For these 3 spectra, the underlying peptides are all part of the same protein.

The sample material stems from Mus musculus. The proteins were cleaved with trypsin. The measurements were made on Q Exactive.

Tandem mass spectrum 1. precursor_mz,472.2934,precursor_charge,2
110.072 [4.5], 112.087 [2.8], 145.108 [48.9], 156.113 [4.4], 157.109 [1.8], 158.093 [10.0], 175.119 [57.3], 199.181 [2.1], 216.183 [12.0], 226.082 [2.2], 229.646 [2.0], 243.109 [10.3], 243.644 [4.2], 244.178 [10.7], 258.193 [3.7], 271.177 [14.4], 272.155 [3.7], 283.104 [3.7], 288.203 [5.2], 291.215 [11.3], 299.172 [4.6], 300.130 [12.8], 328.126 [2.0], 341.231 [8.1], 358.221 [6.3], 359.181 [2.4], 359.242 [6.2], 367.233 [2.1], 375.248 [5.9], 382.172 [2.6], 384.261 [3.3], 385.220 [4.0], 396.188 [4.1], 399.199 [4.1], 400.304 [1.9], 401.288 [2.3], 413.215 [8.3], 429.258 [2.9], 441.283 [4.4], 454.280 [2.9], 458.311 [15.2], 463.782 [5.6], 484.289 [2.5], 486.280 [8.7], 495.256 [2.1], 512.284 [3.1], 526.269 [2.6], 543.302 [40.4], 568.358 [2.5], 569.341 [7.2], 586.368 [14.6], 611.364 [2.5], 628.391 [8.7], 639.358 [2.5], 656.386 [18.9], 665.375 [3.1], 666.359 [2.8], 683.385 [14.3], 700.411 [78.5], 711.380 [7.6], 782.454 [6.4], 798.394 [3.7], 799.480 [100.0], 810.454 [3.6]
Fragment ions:
mz,ion
175.119,y1 +R
288.203,y2 +I
401.288,y3 +L
458.311,y4 +G
586.368,y5 +Q
700.411,y6 +N
244.178,b1 +[+144.1021]-V
358.221,b2 +N
486.280,b3 +Q
543.302,b4 +G
656.386,b5 +L
157.109,y1-H2O
158.093,y1-NH3
271.177,y2-NH3
384.261,y3-NH3
441.283,y4-NH3
569.341,y5-NH3
683.385,y6-NH3
639.358,b5-NH3
216.183,a1
628.391,a5
463.782,precursor-NH3++
243.109,internal NQ
299.172,internal QGL
300.130,internal NQG
413.215,internal NQGL
112.087,R-NH3 immonium
145.108,cleaved tag
Top candidate: [+144.1021]-VNQGLIR
Certainty: 0.99

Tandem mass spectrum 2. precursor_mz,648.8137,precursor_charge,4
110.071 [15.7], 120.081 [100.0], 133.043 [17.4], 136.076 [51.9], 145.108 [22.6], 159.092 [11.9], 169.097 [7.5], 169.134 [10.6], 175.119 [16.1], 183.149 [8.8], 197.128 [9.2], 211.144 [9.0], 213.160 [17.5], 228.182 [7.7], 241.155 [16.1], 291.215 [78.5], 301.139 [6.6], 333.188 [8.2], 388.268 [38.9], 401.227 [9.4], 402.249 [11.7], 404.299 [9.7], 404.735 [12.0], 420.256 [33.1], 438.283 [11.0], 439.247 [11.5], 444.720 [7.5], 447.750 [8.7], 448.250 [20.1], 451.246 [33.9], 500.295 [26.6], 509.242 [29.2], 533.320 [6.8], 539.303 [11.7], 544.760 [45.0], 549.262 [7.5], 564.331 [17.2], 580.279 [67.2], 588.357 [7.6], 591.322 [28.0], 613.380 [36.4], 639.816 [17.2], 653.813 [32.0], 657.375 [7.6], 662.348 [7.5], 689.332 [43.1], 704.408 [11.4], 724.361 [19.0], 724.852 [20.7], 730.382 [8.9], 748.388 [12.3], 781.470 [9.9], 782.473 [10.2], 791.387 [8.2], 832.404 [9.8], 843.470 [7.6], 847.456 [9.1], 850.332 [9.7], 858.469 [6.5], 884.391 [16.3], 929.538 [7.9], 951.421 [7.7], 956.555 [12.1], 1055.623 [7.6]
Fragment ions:
mz,ion
291.215,y1 +K[+144.1021]
451.246,y2 +C[+57.0215]
564.331,y3 +L
724.361,y4 +C[+57.0215]
884.391,y5 +C[+57.0215]
444.720,b7++
509.242,b8++ +E
544.760,b9++ +A
580.279,b10++ +A
653.813,b11++ +F
689.332,b12++ +A
724.852,b13++ +A
110.071,H immonium
120.081,F immonium
133.043,C(cam) immonium
136.076,Y immonium
145.108,cleaved tag
Top candidate: [+144.1021]-IDYGTGHEAAFAAFLC[+57.0215]C[+57.0215]LC[+57.0215]K[+144.1021]
Certainty: 0.99

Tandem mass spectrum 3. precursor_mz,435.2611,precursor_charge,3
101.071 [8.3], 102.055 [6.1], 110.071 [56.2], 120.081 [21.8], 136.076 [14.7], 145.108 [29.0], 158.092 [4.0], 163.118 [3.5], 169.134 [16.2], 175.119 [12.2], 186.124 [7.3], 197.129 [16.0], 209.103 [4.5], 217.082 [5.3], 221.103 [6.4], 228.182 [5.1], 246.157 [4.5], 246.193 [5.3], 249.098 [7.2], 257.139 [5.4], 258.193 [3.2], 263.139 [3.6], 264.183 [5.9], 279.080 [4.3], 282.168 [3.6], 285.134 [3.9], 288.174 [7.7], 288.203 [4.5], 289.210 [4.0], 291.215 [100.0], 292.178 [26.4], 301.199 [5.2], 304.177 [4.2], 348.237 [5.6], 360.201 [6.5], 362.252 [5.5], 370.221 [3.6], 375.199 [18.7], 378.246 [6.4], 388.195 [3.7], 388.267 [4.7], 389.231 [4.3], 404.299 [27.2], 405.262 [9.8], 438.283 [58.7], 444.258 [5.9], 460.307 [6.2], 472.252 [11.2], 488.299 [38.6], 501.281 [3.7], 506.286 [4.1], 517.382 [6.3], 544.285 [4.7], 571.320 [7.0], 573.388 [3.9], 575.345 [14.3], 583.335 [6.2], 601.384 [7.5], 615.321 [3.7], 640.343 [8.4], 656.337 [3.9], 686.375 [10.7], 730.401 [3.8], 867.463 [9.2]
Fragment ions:
mz,ion
291.215,y1 +K[+144.1021]
438.283,y2 +F
575.345,y3 +H
288.174,y3++
292.178,b1 +[+144.1021]-F
389.231,b2 +P
488.299,b3 +V
601.384,b4 +I
686.375,y4-NH3
264.183,a1
460.307,a3
573.388,a4
169.134,internal PV-CO
197.129,internal PV
257.139,internal HF-CO
285.134,internal HF
101.071,Q immonium
110.071,H immonium
120.081,F immonium
145.108,cleaved tag
Top candidate: [+144.1021]-FPVIQHFK[+144.1021]
Certainty: 0.99

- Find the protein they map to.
  Serine/threonine-protein phosphatase 2A activator (Ptpa, P58389).

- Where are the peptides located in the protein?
  IDYGTGHEAAFAAFLCCLCK (149-168), VNQGLIR (287-293), FPVIQHFK (303-310).

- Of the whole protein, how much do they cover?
  Coverage: 35 of 323 residues, 11%.